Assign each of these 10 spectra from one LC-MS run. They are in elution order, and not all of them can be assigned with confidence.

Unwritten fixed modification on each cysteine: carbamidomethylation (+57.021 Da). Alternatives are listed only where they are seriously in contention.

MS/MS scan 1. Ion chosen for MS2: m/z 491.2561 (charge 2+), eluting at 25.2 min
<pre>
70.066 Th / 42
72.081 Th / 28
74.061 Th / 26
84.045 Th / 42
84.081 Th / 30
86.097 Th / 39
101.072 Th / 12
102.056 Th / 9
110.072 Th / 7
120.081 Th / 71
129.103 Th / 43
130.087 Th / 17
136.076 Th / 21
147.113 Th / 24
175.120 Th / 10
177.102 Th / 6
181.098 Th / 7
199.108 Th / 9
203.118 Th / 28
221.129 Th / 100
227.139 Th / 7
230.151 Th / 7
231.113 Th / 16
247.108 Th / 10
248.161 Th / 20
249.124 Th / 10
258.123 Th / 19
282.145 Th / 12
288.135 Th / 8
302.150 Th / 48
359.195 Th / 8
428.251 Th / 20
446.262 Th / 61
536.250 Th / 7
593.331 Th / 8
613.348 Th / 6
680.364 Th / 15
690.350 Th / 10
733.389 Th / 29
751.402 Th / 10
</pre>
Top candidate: T(-h2o)FASFPTTK
Confidence: 80%
Assignments:
147.113	y1
248.161	y2
446.262	y4
593.331	y5
680.364	y6
751.402	y7
231.113	b2
302.150	b3
536.250	b5
129.103	y1-H2O
130.087	y1-NH3
230.151	y2-H2O
428.251	y4-H2O
733.389	y7-H2O
203.118	a2
181.098	internal PT-H2O
199.108	internal PT
70.066	P immonium
74.061	T immonium
84.081	K-NH3 immonium
120.081	F immonium

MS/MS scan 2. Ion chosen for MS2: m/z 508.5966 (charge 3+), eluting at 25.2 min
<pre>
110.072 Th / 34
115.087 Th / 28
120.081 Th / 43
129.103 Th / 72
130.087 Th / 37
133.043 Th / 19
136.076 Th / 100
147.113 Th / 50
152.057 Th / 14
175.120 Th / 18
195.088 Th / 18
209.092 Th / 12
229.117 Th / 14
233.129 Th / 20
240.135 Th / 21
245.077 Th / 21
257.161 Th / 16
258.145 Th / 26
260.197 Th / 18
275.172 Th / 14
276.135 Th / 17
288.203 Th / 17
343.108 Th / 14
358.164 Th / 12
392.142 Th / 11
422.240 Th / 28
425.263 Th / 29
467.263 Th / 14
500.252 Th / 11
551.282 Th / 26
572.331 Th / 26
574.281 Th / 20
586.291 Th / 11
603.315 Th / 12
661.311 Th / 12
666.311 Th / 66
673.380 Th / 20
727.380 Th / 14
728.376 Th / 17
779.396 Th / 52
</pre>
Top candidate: QKVQ(deam)PYLDEFQK
Confidence: 75%
Next best: Q(deam)KVQPYLDEFQK, 20%
The peaks do not settle the modification site.
Assignments (first sequence):
147.113	y1
275.172	y2
422.240	y3
551.282	y4
666.311	y5
779.396	y6
257.161	b2
129.103	y1-H2O
130.087	y1-NH3
258.145	y2-NH3
240.135	b2-NH3
467.263	b4-H2O
727.380	b6-H2O
229.117	internal VQ(deam)
245.077	internal DE
276.135	internal FQ
358.164	internal LDE
120.081	F immonium
136.076	Y immonium

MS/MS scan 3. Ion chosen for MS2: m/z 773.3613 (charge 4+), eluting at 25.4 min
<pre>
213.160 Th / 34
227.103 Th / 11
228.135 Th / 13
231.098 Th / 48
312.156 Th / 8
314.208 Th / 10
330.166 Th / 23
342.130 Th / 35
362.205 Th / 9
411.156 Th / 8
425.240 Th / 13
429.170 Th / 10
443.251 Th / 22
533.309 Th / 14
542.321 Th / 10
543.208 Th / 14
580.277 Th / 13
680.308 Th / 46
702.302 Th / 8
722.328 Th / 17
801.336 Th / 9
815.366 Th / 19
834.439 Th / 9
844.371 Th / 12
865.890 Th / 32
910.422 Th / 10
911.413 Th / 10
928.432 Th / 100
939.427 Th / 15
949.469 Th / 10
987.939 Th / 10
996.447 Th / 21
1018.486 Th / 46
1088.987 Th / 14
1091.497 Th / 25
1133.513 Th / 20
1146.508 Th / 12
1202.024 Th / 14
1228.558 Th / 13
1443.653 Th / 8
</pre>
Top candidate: IVTEVQQDGQNFTWSQHYPGGHSMTNK via the M+1 peak
Confidence: 98%
Assignments:
362.205	y3
580.277	y5
928.432	y9
1091.497	y10
1228.558	y11
1443.653	y13
722.328	y13^2
815.366	y14^2
865.890	y15^2
939.427	y16^2
996.447	y17^2
1088.987	y19^2
1146.508	y20^2
213.160	b2
314.208	b3
443.251	b4
542.321	b5
910.422	y9-H2O
911.413	y9-NH3
987.939	y17-NH3^2
1202.024	y21-NH3^2
425.240	b4-H2O
228.135	internal VQ
231.098	internal TE
312.156	internal VTE-H2O
330.166	internal VTE

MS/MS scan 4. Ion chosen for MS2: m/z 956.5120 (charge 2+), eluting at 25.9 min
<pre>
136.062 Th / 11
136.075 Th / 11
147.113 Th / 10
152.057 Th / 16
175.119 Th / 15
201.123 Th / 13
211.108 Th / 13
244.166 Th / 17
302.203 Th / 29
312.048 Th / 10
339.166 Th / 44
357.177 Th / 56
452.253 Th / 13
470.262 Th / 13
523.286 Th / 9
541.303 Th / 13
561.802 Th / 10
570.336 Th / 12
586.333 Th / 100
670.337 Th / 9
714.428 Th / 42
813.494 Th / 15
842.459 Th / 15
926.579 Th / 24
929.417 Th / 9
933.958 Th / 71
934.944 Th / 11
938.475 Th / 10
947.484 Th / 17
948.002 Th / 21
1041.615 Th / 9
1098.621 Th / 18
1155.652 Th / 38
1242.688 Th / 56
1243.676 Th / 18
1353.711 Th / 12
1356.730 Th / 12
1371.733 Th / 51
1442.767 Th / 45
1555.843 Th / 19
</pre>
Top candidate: EVQLAESGGDLVKPGGSLR
Confidence: 75%
Assignments:
175.119	y1
586.333	y6
714.428	y7
813.494	y8
926.579	y9
1041.615	y10
1098.621	y11
1155.652	y12
1242.688	y13
1371.733	y14
1442.767	y15
1555.843	y16
842.459	y17^2
357.177	b3
470.262	b4
541.303	b5
670.337	b6
1353.711	y14-H2O
211.108	b2-H2O
339.166	b3-H2O
452.253	b4-H2O
523.286	b5-H2O
201.123	a2
948.002	precursor-NH3^2

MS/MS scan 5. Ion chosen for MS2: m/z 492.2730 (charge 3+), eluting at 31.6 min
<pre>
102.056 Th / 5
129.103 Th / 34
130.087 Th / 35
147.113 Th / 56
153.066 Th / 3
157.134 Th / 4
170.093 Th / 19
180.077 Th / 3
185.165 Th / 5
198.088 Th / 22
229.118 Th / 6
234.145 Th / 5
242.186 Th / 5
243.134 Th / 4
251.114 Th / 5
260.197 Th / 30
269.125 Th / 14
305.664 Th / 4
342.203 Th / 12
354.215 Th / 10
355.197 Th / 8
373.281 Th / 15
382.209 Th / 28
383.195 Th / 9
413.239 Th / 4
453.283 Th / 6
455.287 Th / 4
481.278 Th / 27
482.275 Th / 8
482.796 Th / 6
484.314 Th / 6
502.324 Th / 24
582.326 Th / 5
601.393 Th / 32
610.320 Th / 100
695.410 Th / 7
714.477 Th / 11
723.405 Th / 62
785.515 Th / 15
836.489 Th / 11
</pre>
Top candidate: QAEELTLQNLVSK via the M+2 peak
Confidence: 20%
Next best: VELATTVAVESVEK, 10%
The fragments do not clearly separate these candidates.
Assignments (first sequence):
147.113	y1
234.145	y2
129.103	y1-H2O
130.087	y1-NH3
102.056	E immonium

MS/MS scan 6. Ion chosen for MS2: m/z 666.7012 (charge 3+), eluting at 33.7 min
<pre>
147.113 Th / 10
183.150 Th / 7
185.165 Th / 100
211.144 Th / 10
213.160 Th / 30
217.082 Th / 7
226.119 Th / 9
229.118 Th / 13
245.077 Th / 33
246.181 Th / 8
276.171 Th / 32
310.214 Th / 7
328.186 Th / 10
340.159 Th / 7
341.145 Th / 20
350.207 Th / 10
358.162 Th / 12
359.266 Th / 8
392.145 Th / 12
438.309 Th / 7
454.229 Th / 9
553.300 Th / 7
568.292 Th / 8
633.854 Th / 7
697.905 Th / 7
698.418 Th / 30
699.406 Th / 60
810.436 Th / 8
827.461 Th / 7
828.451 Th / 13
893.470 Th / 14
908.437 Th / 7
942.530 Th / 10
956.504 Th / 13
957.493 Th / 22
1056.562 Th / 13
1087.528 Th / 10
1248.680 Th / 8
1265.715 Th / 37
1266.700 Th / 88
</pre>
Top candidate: VLDEFKPLVEEPQN(deam)LVK
Confidence: 85%
Next best: VLDEFKPLVEEPQ(deam)NLVK, 15%
The peaks do not settle the modification site.
Assignments (first sequence):
147.113	y1
246.181	y2
359.266	y3
699.406	y6
350.207	y6^2
828.451	y7
957.493	y8
1056.562	y9
1266.700	y11
633.854	y11^2
697.905	y12^2
893.470	y15^2
213.160	b2
328.186	b3
942.530	b8
810.436	y7-H2O
1248.680	y11-H2O
185.165	a2
183.150	internal PL-CO
211.144	internal PL
217.082	internal DE-CO
226.119	internal PQ
229.118	internal LD
245.077	internal DE
276.171	internal FK
310.214	internal PLV
341.145	internal PQN(deam)
358.162	internal LDE
392.145	internal DEF
438.309	internal KPLV
454.229	internal PQN(deam)L
553.300	internal PQN(deam)LV

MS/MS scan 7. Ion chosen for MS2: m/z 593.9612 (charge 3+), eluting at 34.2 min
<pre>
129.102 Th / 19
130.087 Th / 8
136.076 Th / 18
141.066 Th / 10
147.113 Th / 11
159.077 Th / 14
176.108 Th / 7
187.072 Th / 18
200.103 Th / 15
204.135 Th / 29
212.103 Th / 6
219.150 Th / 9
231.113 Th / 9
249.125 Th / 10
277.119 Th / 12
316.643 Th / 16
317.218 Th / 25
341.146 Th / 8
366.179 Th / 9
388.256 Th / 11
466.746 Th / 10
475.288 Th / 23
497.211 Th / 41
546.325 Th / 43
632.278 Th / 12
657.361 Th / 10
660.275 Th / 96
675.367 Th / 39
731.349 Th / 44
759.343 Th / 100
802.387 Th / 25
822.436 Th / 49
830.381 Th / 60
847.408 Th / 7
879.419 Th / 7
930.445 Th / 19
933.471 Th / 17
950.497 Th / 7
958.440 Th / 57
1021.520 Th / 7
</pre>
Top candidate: EGGRD(-h2o)YVAQFEASALGK
Confidence: 75%
Next best: E(-h2o)GGRDYVAQFEASALGK, 10%
The peaks do not settle the modification site.
Assignments (first sequence):
147.113	y1
204.135	y2
317.218	y3
388.256	y4
475.288	y5
546.325	y6
675.367	y7
822.436	y8
950.497	y9
187.072	b2
497.211	b5
660.275	b6
759.343	b7
830.381	b8
958.440	b9
129.102	y1-H2O
130.087	y1-NH3
657.361	y7-H2O
933.471	y9-NH3
466.746	y9-H2O^2
159.077	a2
632.278	a6
731.349	a7
802.387	a8
930.445	a9
200.103	internal AQ
249.125	internal FE-CO
277.119	internal FE
136.076	Y immonium

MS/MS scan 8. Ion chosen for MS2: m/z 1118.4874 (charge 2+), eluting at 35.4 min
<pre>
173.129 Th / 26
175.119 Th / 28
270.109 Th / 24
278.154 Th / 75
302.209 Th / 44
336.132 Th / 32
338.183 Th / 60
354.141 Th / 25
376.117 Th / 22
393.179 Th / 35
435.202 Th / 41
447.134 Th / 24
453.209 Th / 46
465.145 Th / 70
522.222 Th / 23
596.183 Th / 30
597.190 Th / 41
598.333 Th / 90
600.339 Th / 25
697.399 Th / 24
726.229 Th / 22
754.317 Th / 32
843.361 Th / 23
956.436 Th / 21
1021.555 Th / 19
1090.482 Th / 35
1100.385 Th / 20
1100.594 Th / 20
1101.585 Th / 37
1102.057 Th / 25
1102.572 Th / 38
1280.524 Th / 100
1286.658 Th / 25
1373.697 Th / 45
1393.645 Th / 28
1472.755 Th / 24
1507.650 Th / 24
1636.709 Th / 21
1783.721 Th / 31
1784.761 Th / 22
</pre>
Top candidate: HS(fo)TVFENLPNEADWDDYR
Confidence: 60%
Next best: HST(fo)VFENLPNEADWDDYR, 30%
The peaks do not settle the modification site.
Assignments (first sequence):
175.119	y1
338.183	y2
754.317	y5
1280.524	y10
1507.650	y12
1636.709	y13
354.141	b3
453.209	b4
843.361	b7
956.436	b8
336.132	b3-H2O
435.202	b4-H2O

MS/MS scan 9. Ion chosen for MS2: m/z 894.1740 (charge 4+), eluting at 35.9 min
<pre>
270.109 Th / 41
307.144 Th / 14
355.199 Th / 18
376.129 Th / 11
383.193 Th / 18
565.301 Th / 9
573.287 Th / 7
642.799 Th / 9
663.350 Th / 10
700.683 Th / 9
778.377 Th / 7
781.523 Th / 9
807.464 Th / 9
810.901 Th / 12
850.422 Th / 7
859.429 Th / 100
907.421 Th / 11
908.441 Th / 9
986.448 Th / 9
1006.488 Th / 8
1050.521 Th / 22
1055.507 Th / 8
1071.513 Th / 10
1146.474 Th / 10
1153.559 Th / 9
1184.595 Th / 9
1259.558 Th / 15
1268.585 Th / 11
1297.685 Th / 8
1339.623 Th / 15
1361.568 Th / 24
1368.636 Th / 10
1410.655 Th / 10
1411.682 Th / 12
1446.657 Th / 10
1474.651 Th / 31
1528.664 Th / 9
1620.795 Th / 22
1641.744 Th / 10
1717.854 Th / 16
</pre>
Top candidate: SQCLS(fo)EVERDELPGDLPPLAADFVEDKEVCK
Confidence: 35%
Assignments:
307.144	y2
663.350	y5
778.377	y6
907.421	y7
1006.488	y8
1153.559	y9
1268.585	y10
1339.623	y11
1410.655	y12
1620.795	y14
810.901	y14^2
1717.854	y15
859.429	y15^2
573.287	y15^3
1050.521	y19^2
700.683	y19^3
376.129	b3
1361.568	b11
1474.651	b12
850.422	y15-H2O^2
1446.657	a12
270.109	internal PGD
383.193	internal LPGD
565.301	internal PPLAAD

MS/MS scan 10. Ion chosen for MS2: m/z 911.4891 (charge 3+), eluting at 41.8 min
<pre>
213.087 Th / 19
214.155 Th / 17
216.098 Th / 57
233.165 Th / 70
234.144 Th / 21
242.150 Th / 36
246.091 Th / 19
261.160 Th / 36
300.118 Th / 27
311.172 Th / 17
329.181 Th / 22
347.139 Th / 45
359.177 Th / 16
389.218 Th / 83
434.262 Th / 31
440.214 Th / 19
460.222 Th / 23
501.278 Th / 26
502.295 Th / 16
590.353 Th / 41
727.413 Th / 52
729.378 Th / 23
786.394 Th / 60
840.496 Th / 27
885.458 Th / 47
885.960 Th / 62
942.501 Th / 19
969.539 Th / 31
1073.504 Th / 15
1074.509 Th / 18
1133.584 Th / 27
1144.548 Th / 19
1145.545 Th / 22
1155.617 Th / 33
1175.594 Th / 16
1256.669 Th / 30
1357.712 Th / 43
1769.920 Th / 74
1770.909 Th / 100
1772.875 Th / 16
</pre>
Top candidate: FLQLSQMLPDSLTTWEIHGVSLSK via the M+2 peak
Confidence: 90%
Assignments:
234.144	y2
434.262	y4
590.353	y6
727.413	y7
840.496	y8
969.539	y9
1155.617	y10
1256.669	y11
1357.712	y12
1769.920	y16
885.458	y16^2
261.160	b2
389.218	b3
233.165	a2
213.087	internal PD
214.155	internal LQ-CO
216.098	internal SQ
242.150	internal LQ
300.118	internal PDS
311.172	internal QLS-H2O
329.181	internal QLS
347.139	internal SQM
460.222	internal LSQM
885.960	y16^2 iso1
1770.909	y16 iso1

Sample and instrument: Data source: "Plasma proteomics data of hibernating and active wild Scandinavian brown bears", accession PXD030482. Origin (species): Ursus arctos arctos. Conditions of this sample: material: blood plasma (EDTA); extract: 50K MWCO filter permeate. Digest: trypsin. The instrument in this experiment was Q Exactive HF; ions were fragmented by HCD.